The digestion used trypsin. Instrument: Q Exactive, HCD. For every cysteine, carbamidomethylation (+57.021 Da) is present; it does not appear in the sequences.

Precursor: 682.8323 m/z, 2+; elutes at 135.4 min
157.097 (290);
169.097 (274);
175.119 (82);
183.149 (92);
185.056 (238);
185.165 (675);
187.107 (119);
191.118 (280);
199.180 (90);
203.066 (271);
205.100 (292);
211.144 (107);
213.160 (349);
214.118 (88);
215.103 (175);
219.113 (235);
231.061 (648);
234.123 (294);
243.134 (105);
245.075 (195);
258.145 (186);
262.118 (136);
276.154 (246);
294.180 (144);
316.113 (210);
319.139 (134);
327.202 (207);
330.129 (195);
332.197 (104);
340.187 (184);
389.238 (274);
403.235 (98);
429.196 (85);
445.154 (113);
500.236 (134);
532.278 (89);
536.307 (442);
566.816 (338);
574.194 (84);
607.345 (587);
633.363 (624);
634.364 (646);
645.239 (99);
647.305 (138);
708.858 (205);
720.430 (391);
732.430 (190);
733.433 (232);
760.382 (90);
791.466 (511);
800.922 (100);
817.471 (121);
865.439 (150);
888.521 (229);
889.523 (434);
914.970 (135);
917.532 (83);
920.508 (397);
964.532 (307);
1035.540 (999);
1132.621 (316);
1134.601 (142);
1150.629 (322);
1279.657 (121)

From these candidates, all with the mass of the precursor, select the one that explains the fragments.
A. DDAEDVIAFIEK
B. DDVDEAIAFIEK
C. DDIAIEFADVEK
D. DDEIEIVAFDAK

DDVDEAIAFIEK, labeled B. The counts of b and y ions that match are 9 for A, 14 for B, 3 for C and 2 for D.

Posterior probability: 99%
Identified fragments: {"y9": 1035.540, "b2": 231.061, "y5": 607.345, "y7": 791.466, "y4": 536.307, "y8": 920.508, "y6": 720.430, "y3": 389.238, "a2": 203.066, "y2": 276.154, "internal DEA": 316.113, "b3": 330.129, "y2-H2O": 258.145, "y10": 1134.601, "b4": 445.154, "internal IAF": 332.197, "b6": 645.239, "internal AIAF": 403.235, "internal DEAI": 429.196, "b5": 574.194}